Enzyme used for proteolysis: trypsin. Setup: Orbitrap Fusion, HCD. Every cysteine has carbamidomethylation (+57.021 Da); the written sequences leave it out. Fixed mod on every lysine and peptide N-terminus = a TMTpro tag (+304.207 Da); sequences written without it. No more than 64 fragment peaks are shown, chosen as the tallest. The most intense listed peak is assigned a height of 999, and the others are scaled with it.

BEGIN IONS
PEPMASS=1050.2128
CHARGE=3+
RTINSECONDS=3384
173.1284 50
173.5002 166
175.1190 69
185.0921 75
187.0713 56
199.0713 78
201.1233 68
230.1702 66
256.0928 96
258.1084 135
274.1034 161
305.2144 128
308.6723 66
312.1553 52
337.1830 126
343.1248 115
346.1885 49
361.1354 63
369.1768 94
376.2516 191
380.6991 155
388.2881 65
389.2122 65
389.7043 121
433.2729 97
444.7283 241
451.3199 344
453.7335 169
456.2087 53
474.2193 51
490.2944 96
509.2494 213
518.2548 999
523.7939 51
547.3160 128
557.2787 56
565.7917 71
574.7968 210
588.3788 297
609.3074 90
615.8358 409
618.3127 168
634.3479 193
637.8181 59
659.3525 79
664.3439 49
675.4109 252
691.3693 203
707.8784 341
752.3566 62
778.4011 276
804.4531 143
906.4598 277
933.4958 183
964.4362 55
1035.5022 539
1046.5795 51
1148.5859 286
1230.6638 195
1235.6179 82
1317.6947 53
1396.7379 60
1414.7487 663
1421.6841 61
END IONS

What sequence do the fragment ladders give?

The precursor ion (m/z 1050.2128, charge 3+) has a neutral mass of 3147.617 Da.

Reading from the C-terminal end, the y series starts at water plus a proton (19.018):
y1 451.3199: +432.3021 = K(+304.21)
y2 588.3788: +137.0589 = H
y3 675.4109: +87.0321 = S
y4 804.4531: +129.0422 = E
y5 933.4958: +129.0427 = E
y6 1046.5795: +113.0837 = L/I
y8 1230.6638: +184.0843 = a gap that may be P + S (this step gives no order)
y9 1317.6947: +87.0309 = S
y10 1414.7487: +97.0540 = P
Mass difference, last y ion to MH+: 1733.88 = a gap, not read here

We read the b series from the N-terminus, starting from a proton (1.007):
b1 376.2516: +375.2443 = A with the terminal +304.21
b2 433.2729: +57.0213 = G
b3 490.2944: +57.0215 = G
b4 547.3160: +57.0216 = G
b5 634.3479: +87.0319 = S
b6 691.3693: +57.0214 = G
b7 778.4011: +87.0318 = S
b8 906.4598: +128.0587 = Q
b9 1035.5022: +129.0424 = E
b10 1148.5859: +113.0837 = L/I
b11 1235.6179: +87.0320 = S
b? 1421.6841: +186.0662 = a gap that may be W, or A + D, or E + G (this step gives no order)

Given the precursor mass, the b ion at 1421.6841 and the y ion at 1414.7487 break bonds that are 313.20 apart: a gap, not read here

So far the sequence reads AGGGSGSQELS[gap 186.0662][gap 313.20]PS[gap 184.0843]LEESHK, with masses in place of the unread parts. I and L are not distinguished.

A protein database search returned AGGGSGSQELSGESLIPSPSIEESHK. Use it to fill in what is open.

Gap 186.0662 -> GE (186.064)
Gap 313.20 -> SLI (313.200)
Gap 184.0843 -> PS (184.085)
The peptide's calculated mass is 3147.618 Da.

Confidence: 99%
Fragment assignments: {"173.1284": "internal LS-CO", "185.0921": "internal PS", "187.0713": "internal GE", "201.1233": "internal LS", "256.0928": "internal SGE-H2O", "258.1084": "internal QE", "274.1034": "internal SGE", "305.2144": "intact tag", "361.1354": "internal SGES", "369.1768": "internal PSPS", "376.2516": "b1", "433.2729": "b2", "451.3199": "y1", "490.2944": "b3", "523.7939": "y6++", "547.3160": "b4", "588.3788": "y2", "615.8358": "y8++", "634.3479": "b5", "659.3525": "y9++", "675.4109": "y3", "691.3693": "b6", "707.8784": "y10++", "778.4011": "b7", "804.4531": "y4", "906.4598": "b8", "933.4958": "y5", "1035.5022": "b9", "1046.5795": "y6", "1148.5859": "b10", "1230.6638": "y8", "1235.6179": "b11", "1317.6947": "y9", "1396.7379": "y10-H2O", "1414.7487": "y10", "1421.6841": "b13"}